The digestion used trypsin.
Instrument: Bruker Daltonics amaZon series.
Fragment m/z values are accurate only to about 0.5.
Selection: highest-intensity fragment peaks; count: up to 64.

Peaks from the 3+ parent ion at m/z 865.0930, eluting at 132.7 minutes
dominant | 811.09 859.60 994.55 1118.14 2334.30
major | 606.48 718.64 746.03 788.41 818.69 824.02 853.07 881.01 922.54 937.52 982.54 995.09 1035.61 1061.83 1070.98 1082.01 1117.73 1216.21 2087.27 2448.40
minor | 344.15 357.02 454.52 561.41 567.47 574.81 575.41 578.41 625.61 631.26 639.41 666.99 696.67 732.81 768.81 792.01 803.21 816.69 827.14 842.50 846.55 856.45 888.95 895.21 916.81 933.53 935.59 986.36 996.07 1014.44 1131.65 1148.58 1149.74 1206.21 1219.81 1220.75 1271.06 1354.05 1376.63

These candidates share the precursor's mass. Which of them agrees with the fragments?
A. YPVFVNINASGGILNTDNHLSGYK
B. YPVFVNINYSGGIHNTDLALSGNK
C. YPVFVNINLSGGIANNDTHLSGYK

Answer: A
In terms of matched b and y ions, the counts are 18 for A, 8 for B and 15 for C.

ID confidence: 99%
Ions assigned: {"y4": 454.52, "y5": 567.47, "a5": 578.41, "b5": 606.48, "y18³⁺": 625.61, "b13²⁺": 666.99, "y20³⁺": 696.67, "y15²⁺": 788.41, "y23³⁺": 811.09, "b7-NH3": 816.69, "y7": 818.69, "y16²⁺": 824.02, "precursor-H2O³⁺": 859.60, "y17²⁺": 881.01, "b17²⁺": 888.95, "y8": 933.53, "y18²⁺": 937.52, "y19²⁺": 994.55, "b19²⁺": 1014.44, "b20-H2O²⁺": 1061.83, "b20²⁺": 1070.98, "y21²⁺": 1117.73, "y10-NH3": 1131.65, "y10": 1148.58, "b12": 1219.81, "y20": 2087.27}